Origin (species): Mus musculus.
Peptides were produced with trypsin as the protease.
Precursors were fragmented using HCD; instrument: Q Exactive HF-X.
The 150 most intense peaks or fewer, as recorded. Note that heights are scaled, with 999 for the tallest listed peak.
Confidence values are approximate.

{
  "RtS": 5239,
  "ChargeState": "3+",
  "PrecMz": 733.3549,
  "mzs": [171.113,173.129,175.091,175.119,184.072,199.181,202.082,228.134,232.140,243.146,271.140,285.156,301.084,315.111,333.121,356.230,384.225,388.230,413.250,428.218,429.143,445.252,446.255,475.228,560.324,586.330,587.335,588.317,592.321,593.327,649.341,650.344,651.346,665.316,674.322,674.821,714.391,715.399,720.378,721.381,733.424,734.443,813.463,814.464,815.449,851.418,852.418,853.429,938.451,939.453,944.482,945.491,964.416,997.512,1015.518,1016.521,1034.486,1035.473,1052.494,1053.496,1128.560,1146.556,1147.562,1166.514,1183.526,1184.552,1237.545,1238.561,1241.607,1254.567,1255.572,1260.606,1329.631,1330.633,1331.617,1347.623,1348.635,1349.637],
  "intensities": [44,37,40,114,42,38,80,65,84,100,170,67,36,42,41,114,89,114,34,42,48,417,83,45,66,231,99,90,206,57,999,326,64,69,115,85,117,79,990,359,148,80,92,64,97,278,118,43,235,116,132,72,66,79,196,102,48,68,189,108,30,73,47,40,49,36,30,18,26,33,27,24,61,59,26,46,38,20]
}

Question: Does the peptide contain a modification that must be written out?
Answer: None.

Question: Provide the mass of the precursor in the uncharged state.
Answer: By the relation M = (m/z − 1.00728) × 3, M is 2197.043 Da.

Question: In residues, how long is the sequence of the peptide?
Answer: The peptide has 24 residues.

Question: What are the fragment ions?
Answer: 649.341 (y7) | 720.378 (y8) | 445.252 (y5) | 721.381 (y8+i) | 650.344 (y7+i) | 851.418 (y9) | 938.451 (y10) | 592.321 (y6) | 1015.518 (b12) | 1052.494 (y11) | 271.140 (internal GGGV) | 944.482 (b11) | 852.418 (y9+i) | 939.453 (y10+i) | 175.119 (y1) | 388.230 (y4) | 356.230 (a5) | 1053.496 (y11+i) | 1016.521 (b12+i) | 588.317 (b7) | 384.225 (b5) | 232.140 (y2) | 446.255 (y5+i) | 202.082 (internal NS) | 997.512 (b12-H2O) | 1146.556 (b13) | 945.491 (b11+i) | 1035.473 (y11-NH3) | 285.156 (b4) | 228.134 (b3) | 651.346 (y7+2i) | 1329.631 (b15-H2O) | 1330.633 (b15-H2O+i) | 593.327 (y6+i) | 1183.526 (y12) | 1034.486 (y11-H2O) | 1147.562 (b13+i) | 1347.623 (b15) | 171.113 (b2) | 853.429 (y9+2i) | 315.111 (internal MNS-H2O) | 184.072 (internal NS-H2O) | 333.121 (internal MNS) | 1166.514 (y12-NH3) | 1348.635 (b15+i) | 1254.567 (y13) | 1237.545 (y13-NH3) | 1128.560 (b13-H2O) | 1255.572 (y13+i) | 1260.606 (b14) | 1349.637 (b15+2i)

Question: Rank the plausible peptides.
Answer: IGGGVGFGGLEAMNSMAGFGGVGR (confidence 99%)